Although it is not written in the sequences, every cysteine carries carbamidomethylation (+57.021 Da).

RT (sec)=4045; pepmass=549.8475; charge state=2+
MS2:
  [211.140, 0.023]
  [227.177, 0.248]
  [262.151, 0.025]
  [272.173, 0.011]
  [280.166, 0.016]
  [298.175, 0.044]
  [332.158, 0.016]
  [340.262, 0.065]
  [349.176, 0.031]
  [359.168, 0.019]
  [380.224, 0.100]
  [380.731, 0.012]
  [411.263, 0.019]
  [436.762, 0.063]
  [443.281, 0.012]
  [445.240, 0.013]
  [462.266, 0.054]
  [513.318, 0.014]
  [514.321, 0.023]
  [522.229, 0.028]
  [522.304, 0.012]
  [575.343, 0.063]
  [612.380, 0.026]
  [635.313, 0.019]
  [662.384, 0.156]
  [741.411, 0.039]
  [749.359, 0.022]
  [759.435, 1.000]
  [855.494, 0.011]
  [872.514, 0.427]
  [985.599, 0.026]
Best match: LILPSLISSR
Conf.: very strong
PTMs: none
Molecular formula: C50H91N13O14
Mass error: -0.4 ppm
Explained intensity: 92%
Backbone bonds with an ion: 8 of 9
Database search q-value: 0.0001
Neutral mass: 1097.680 Da
Order taken from the database: S9-R10
Explained peaks:
y2: 262.151
y3: 349.176
y4: 462.266
y5: 575.343
y6: 662.384
y7: 759.435
y7(2+): 380.224
y8: 872.514
y8(2+): 436.762
y9: 985.599
b2: 227.177
b3: 340.262
y3-NH3: 332.158
y4-NH3: 445.240
y7-H2O: 741.411
y8-NH3: 855.494
internal-LPS-H2O: 280.166
internal-LPS: 298.175
internal-ILPS: 411.263

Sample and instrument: The sample was prepared from Oncorhynchus mykiss. Conditions of this sample: material: posterior intestinal mucosa; treatment: mock exposure (sterile tryptic soya broth); time: 3 days post exposure; extract: FASP tryptic digest. Protein cleavage by trypsin. The experiment used TripleTOF 5600 as its mass spectrometer.